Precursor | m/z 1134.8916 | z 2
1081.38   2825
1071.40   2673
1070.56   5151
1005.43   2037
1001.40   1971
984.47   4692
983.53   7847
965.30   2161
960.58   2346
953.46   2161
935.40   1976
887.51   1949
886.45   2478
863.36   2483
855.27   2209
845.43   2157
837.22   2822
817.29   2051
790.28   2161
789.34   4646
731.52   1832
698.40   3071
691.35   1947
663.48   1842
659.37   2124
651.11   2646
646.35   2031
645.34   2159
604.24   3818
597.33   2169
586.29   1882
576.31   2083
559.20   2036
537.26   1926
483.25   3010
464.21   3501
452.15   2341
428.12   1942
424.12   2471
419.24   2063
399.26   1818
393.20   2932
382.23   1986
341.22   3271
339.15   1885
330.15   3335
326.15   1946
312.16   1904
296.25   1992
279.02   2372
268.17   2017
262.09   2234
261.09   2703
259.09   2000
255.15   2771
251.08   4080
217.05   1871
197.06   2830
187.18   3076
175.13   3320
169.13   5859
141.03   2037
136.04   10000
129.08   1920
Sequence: DYNAS[Phospho]ASTIS[Phospho]PPSS[Phospho]MEEDK, probability 0.30; else DYNAS[Phospho]ASTIS[Phospho]PPS[Phospho]SMEEDK, probability 0.15; else DYNASAS[Phospho]TIS[Phospho]PPSS[Phospho]MEEDK, probability 0.10; else DYNASAST[Phospho]IS[Phospho]PPSS[Phospho]MEEDK, probability 0.10; else anything else, probability 0.35
Measured neutral mass: 2267.769 Da
Ion assignments for the first candidate: y5 651.11 | b2 279.02 | b3 393.20 | b4 464.21 | b7 789.34 | y1-H2O 129.08 | y9-H3PO4 1001.40 | b2-H2O 261.09 | b6-H3PO4 604.24 | b7-H3PO4 691.35 | a2 251.08 | Y immonium 136.04 | b7 iso1 790.28

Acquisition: The sample was sourced from Mus musculus. Mass spectrometer used: Orbitrap Fusion Lumos. Fragments were measured at unit resolution, so match them within 0.5 m/z.